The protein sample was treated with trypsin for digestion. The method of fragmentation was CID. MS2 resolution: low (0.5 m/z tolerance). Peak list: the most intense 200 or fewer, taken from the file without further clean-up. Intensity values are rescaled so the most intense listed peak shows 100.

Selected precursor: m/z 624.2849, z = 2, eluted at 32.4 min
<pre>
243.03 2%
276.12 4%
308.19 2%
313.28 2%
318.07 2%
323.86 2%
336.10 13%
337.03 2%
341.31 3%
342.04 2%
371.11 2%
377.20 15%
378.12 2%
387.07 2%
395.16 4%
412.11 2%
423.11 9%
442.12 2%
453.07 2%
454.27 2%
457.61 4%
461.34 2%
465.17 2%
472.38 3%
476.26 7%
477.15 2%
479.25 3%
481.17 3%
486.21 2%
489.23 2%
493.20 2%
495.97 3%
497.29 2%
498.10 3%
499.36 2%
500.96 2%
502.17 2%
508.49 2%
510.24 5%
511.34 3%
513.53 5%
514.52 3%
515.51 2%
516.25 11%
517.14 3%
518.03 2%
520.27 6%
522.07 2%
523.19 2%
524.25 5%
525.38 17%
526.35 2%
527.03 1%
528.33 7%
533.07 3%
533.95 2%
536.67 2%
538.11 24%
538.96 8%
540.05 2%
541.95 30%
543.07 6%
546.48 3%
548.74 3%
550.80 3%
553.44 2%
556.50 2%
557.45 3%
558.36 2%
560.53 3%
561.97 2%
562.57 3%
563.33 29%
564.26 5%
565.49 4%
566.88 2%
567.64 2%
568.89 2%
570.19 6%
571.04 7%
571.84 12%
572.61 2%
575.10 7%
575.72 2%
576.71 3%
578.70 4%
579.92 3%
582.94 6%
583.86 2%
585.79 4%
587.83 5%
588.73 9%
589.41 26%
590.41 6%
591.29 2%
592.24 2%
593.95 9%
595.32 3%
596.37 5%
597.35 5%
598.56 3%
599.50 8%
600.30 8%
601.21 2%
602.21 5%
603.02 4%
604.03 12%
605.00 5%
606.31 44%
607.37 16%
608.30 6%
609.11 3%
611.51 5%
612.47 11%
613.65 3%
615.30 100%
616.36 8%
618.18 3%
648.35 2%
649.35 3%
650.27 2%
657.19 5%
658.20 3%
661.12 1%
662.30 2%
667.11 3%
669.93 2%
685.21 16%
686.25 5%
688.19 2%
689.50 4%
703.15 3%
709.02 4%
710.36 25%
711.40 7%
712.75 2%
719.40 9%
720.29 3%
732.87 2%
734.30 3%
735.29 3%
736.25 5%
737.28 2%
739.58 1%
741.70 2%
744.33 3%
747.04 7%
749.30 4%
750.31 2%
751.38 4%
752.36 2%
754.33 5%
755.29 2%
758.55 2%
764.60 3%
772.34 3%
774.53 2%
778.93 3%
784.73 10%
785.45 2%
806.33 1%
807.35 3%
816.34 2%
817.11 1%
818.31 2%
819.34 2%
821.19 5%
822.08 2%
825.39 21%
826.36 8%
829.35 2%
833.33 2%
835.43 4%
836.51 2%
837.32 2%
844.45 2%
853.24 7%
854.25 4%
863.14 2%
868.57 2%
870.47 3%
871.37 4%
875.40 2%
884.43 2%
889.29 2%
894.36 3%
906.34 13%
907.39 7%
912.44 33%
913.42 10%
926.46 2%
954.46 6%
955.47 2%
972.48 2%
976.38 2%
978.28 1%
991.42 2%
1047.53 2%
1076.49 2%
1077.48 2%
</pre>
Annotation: y2 = 276.12 | b3 = 336.10 | y3 = 377.20 | y3 iso1 = 378.12 | a4 = 395.16 | b4 = 423.11 | y4 = 476.26 | y4 iso1 = 477.15 | y9-H2O(2+) = 516.25 | y9(2+) = 525.38 | b5 = 538.11 | b5 iso1 = 538.96 | y5 = 563.33 | y5 iso1 = 564.26 | p-H2O(2+) = 615.30 | b6 = 685.21 | b6 iso1 = 686.25 | y6 = 710.36 | y6 iso1 = 711.40 | b7 = 772.34 | y7-H2O = 807.35 | y7 = 825.39 | y7 iso1 = 826.36 | b8 = 871.37 | y8 = 912.44 | y8 iso1 = 913.42 | b9 = 972.48
ID: (-17.03)-QSHSDFSVTTR
Probability: 0.99
Mods: cyclisation to pyroglutamate on the N-terminus
Calculated mass: 1246.5578 Da
Precursor error: -2.1 ppm
Share of listed intensity explained: 36%
Cleavages seen: 8 of 10
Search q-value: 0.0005
Observed mass: 1246.555 Da